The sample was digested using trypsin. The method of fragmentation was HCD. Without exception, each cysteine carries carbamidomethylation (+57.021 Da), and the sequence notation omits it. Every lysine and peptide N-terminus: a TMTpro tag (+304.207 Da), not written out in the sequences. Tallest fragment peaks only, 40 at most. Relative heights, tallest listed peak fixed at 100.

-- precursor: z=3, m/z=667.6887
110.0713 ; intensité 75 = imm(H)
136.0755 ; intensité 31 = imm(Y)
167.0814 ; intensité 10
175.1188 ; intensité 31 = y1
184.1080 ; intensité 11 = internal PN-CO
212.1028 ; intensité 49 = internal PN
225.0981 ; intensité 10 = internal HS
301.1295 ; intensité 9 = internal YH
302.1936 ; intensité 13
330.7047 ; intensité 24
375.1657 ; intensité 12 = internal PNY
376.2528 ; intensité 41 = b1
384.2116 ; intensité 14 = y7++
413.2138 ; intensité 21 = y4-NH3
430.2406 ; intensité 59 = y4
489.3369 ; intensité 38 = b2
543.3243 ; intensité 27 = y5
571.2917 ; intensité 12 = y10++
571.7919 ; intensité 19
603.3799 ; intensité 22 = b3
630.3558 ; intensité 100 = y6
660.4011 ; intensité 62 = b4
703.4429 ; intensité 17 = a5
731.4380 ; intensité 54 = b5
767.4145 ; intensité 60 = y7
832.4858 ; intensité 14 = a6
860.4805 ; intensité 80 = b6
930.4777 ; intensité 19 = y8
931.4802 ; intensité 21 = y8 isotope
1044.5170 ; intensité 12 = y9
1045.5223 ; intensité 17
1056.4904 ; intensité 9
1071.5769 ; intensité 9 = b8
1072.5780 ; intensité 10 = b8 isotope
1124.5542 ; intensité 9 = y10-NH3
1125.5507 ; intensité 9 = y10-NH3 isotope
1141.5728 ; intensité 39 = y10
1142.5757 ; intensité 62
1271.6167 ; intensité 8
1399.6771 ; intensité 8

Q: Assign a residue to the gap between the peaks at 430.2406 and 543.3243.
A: The difference is 113.0837, which corresponds to leucine or isoleucine (L/I), residue mass 113.0841.

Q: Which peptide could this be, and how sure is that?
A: ALNGAEPNYHSLPSAR
Est. probability: 99%

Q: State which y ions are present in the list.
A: y1, y4, y5, y6, y7, y8, y9 and y10.

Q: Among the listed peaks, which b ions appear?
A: b1, b2, b3, b4, b5, b6 and b8.

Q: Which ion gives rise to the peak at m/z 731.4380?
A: Peak at m/z 731.4380, assigned b5: the first 5 residues (ALNGA), charge 1+.

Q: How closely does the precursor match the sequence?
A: Error +2.1 ppm vs. calculated m/z 667.6873.